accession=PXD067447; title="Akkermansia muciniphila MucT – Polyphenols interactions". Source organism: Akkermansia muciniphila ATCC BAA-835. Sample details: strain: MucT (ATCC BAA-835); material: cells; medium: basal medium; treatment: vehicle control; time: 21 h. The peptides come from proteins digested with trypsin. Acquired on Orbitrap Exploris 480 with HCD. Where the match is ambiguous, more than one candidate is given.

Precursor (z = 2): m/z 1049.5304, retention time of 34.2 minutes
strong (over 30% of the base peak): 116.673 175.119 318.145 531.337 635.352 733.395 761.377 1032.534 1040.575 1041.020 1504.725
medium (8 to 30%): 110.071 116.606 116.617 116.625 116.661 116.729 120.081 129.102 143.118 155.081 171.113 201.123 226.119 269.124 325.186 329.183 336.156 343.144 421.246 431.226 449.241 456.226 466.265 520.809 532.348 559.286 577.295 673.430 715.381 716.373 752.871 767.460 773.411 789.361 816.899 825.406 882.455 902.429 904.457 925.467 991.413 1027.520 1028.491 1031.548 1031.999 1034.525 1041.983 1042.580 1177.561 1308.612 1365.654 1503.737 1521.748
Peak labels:
m/z 120.081: immonium F
m/z 175.119: y1
m/z 201.123: int. SL
m/z 226.119: int. QP
m/z 318.145: b3-H2O
m/z 325.186: int. QPV
m/z 329.183: int. SLQ
m/z 336.156: b3
m/z 421.246: a4
m/z 431.226: b4-H2O
m/z 449.241: b4
m/z 456.226: int. QPVM
m/z 531.337: y4
m/z 559.286: b5-H2O
m/z 577.295: b5
m/z 715.381: y6-H2O
m/z 716.373: y6-NH3
m/z 733.395: y6
m/z 752.871: y13-NH3++
m/z 761.377: y13++
m/z 773.411: b7
m/z 816.899: y14-NH3++
m/z 825.406: y14++
m/z 902.429: y8-NH3
m/z 904.457: b8
m/z 925.467: y16++
m/z 1041.020: precursor-NH3++
m/z 1177.561: y10-NH3
m/z 1308.612: y11-NH3
m/z 1365.654: b12
m/z 1503.737: y13-H2O
m/z 1504.725: y13-NH3
m/z 1521.748: y13
Peptide: FTSLQPVMQFADSDSLRR - 90%
Modified residues: none
Chemical formula: C91H144N26O29S
Monoisotopic mass: 2097.0313 Da
Mass error: +7.1 ppm
Matched intensity: 59%
Protein: oligopeptidase A (Amuc_2167, B2UPU6)
Protein's organism: Akkermansia muciniphila
Precursor neutral mass: 2097.046 Da